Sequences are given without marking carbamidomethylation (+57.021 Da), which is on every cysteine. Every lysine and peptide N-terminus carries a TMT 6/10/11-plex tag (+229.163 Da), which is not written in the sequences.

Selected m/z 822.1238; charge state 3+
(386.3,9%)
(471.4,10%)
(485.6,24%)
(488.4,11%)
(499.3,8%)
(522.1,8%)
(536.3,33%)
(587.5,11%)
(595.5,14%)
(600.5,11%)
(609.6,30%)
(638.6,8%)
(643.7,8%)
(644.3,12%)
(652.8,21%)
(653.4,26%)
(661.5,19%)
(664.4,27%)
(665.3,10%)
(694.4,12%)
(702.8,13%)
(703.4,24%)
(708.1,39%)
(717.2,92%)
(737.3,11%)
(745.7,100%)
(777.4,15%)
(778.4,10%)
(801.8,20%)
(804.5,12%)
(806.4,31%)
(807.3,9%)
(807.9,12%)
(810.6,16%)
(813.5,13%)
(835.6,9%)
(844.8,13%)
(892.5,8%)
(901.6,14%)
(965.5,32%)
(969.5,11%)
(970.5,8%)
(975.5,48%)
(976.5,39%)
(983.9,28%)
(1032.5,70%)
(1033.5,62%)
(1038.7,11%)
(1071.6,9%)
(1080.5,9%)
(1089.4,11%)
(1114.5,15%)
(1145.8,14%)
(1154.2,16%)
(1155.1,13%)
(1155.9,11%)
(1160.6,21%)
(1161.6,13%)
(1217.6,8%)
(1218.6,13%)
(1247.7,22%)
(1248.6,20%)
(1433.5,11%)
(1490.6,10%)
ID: RLPPFETFSQGPTLQFTLR [high]
Chemical formula: C112[13C]4H179N28[15N]O30
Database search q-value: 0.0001
Source protein: Polycomb protein SUZ12 (SUZ12, Q15022)
Location: 342-360
Precursor neutral mass: 2463.350 Da
Residues the ladder does not order: P3-E6, T7-F8, P12-T13
Peak annotations:
(386.3,9%) [b(1)]
(471.4,10%) [a(2)]
(485.6,24%) [b(6)^2]
(488.4,11%) [y(8)^2]
(499.3,8%) [b(2)]
(522.1,8%) [unassigned]
(536.3,33%) [y(4)]
(587.5,11%) [unassigned]
(595.5,14%) [unassigned]
(600.5,11%) [unassigned]
(609.6,30%) [b(8)^2]
(638.6,8%) [unassigned]
(643.7,8%) [unassigned]
(644.3,12%) [unassigned]
(652.8,21%) [b(9)^2]
(653.4,26%) [unassigned]
(661.5,19%) [unassigned]
(664.4,27%) [y(5)]
(665.3,10%) [y(5) iso1]
(694.4,12%) [unassigned]
(702.8,13%) [unassigned]
(703.4,24%) [unassigned]
(708.1,39%) [b(10)-H2O^2]
(717.2,92%) [b(10)^2]
(737.3,11%) [unassigned]
(745.7,100%) [b(11)^2]
(777.4,15%) [y(6)]
(778.4,10%) [unassigned]
(801.8,20%) [unassigned]
(804.5,12%) [unassigned]
(806.4,31%) [unassigned]
(807.3,9%) [unassigned]
(807.9,12%) [unassigned]
(810.6,16%) [unassigned]
(813.5,13%) [unassigned]
(835.6,9%) [b(13)-H2O^2]
(844.8,13%) [unassigned]
(892.5,8%) [unassigned]
(901.6,14%) [unassigned]
(965.5,32%) [b(15)^2]
(969.5,11%) [b(6)]
(970.5,8%) [b(6) iso1]
(975.5,48%) [y(8)]
(976.5,39%) [unassigned]
(983.9,28%) [y(17)^2]
(1032.5,70%) [y(9)]
(1033.5,62%) [unassigned]
(1038.7,11%) [b(16)^2]
(1071.6,9%) [unassigned]
(1080.5,9%) [unassigned]
(1089.4,11%) [b(17)^2]
(1114.5,15%) [unassigned]
(1145.8,14%) [b(18)^2]
(1154.2,16%) [unassigned]
(1155.1,13%) [unassigned]
(1155.9,11%) [unassigned]
(1160.6,21%) [y(10)]
(1161.6,13%) [y(10) iso1]
(1217.6,8%) [b(8)]
(1218.6,13%) [unassigned]
(1247.7,22%) [y(11)]
(1248.6,20%) [y(11) iso1]
(1433.5,11%) [unassigned]
(1490.6,10%) [unassigned]

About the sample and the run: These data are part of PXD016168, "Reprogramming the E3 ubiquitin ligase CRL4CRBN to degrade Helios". The material is from Homo sapiens. Sample details: run type: fraction series; strain: Jurkat; material: cells; health: T-cell acute lymphoblastic leukemia cell line; time: 4 hours; tmt channels: vehicle (DMSO) x3, ALV1 1 µM, ALV2 1 µM; fraction: 6. Digestion protease: trypsin. Spectra were recorded on Orbitrap Fusion Lumos using CID fragmentation. Fragment tolerance: 0.5 m/z.